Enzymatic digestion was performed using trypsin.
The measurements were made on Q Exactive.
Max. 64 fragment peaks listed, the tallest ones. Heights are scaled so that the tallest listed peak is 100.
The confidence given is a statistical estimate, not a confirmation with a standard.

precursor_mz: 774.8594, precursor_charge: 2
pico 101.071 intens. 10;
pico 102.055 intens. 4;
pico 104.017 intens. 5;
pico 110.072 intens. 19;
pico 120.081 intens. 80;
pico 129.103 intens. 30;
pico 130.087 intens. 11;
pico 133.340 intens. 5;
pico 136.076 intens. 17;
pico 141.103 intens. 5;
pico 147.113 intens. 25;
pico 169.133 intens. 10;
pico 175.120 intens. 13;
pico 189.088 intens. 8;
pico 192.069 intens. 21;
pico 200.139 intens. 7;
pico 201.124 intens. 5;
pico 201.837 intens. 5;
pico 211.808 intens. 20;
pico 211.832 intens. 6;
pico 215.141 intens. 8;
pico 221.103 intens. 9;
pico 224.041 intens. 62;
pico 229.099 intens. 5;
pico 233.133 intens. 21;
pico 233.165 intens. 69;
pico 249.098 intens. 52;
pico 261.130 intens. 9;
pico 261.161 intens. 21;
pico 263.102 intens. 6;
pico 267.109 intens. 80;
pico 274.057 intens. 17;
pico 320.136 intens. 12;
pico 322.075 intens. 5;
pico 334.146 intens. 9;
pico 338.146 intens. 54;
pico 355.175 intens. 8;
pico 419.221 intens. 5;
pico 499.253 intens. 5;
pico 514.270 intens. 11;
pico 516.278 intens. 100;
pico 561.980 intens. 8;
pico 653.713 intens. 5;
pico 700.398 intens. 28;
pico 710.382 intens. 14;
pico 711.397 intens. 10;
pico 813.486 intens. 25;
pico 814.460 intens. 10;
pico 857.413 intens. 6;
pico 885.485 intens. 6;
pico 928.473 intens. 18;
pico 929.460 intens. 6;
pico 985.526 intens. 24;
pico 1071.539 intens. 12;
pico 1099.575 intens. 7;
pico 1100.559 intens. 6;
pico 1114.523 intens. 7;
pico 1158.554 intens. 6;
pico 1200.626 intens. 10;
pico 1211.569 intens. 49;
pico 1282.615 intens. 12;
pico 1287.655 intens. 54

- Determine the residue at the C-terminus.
  Lysine (K).

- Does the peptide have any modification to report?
  No.

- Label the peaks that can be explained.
  y1+ +K: 147.113
y4+ +YGF: 514.270
y7+ +LDD: 857.413
y9+ +WA: 1114.523
y10+ +P: 1211.569
y11+ +A: 1282.615
b2+ +EH: 267.109
b3+ +A: 338.146
y1-H2O+: 129.103
y1-NH3+: 130.087
b2-H2O+: 249.098
b3-H2O+: 320.136
a1+: 102.055
APW internal: 355.175
Imm-H: 110.072
Imm-F: 120.081
Imm-Y: 136.076

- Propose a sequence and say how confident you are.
  EHAPWALDDYGFK (confident, 99%)